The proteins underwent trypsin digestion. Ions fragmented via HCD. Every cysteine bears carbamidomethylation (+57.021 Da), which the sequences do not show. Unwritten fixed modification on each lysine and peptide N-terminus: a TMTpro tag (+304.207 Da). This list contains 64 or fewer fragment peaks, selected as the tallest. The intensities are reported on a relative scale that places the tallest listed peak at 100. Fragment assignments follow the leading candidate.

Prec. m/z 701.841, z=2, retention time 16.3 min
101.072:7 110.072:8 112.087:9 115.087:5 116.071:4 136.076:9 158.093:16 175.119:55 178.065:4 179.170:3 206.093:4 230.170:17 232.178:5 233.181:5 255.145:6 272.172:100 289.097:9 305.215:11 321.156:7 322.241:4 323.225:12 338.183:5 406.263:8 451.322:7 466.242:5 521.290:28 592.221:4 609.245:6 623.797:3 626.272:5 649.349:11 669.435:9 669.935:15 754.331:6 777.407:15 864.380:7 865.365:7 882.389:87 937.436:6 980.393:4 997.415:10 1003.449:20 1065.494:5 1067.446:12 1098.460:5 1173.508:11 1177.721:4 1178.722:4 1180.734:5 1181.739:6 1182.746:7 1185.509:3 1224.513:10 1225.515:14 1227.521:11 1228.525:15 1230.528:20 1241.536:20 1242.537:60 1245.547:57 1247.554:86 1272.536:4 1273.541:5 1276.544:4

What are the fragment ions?
101.072 [immonium Q], 112.087 [immonium R-NH3], 136.076 [immonium Y], 158.093 [y1-NH3], 175.119 [y1], 305.215 [cleaved tag], 321.156 [y2-NH3], 338.183 [y2], 406.263 [b1], 466.242 [y3], 521.290 [b2], 609.245 [y4-NH3], 626.272 [y4], 649.349 [b3], 754.331 [y5], 777.407 [b4], 865.365 [y6-NH3], 882.389 [y6], 937.436 [b5], 980.393 [y7-NH3], 997.415 [y7], 1065.494 [b6]

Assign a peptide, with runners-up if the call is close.
TDQQCQYR
Match confidence: high

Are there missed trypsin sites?
None were missed.